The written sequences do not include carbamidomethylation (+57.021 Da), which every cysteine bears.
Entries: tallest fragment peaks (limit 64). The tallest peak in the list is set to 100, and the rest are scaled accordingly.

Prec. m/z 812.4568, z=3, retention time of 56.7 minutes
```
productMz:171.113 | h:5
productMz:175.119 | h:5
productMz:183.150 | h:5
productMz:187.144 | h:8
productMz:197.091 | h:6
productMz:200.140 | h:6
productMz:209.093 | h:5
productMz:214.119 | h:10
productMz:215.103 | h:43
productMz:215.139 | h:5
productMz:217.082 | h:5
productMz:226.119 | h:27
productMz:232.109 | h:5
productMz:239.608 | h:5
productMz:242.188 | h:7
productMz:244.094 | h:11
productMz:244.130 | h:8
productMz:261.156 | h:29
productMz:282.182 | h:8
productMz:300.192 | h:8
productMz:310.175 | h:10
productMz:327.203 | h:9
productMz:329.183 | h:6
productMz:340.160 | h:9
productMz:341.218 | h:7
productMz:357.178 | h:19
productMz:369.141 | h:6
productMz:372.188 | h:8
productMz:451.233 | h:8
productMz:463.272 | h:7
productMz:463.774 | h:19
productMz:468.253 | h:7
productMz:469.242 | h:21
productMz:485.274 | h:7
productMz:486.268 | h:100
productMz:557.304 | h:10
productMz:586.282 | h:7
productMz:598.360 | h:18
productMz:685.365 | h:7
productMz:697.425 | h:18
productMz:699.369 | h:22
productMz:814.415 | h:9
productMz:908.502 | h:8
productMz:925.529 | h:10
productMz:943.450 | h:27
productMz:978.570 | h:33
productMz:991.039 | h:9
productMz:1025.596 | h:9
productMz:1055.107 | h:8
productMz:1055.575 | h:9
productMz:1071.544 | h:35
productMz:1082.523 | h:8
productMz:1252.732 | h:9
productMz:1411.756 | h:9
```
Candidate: (+42.01)-ATLKDQLIVNLLKEEQAPQNK
Conf.: very strong
Calculated mass: 2434.3431 Da
Matched intensity: 68%
Protein match: L-lactate dehydrogenase A chain (Ldha, P06151)
Location: 2-22
Residues whose order the peaks leave open: A1-T2, L3-Q6, N10-L12, P18-Q19, N20-K21
Annotated peaks:
int(TL-CO) 187.14
b2-H2O 197.09
int(VN) 214.12
b2 215.10
int(TL) 215.14
int(PQ) 226.12
int(LK) 242.19
int(DQ) 244.09
y2-NH3 244.13
y2 261.16
a3 300.19
b3-H2O 310.18
int(IVN) 327.20
int(PQN) 340.16
int(NLL) 341.22
int(DQL) 357.18
y3-NH3 372.19
b8++ 463.27
y4-NH3 469.24
int(LKDQ) 485.27
y4 486.27
y5 557.30
y6 685.37
b6 699.37
b8-NH3 908.50
b8 925.53
y8 943.45
y9 1071.54
y12 1411.76

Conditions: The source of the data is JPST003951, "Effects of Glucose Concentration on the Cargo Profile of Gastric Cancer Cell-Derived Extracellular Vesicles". The sample originates from Mus musculus. The proteins were cleaved with trypsin. Mass spectrometer: Q Exactive.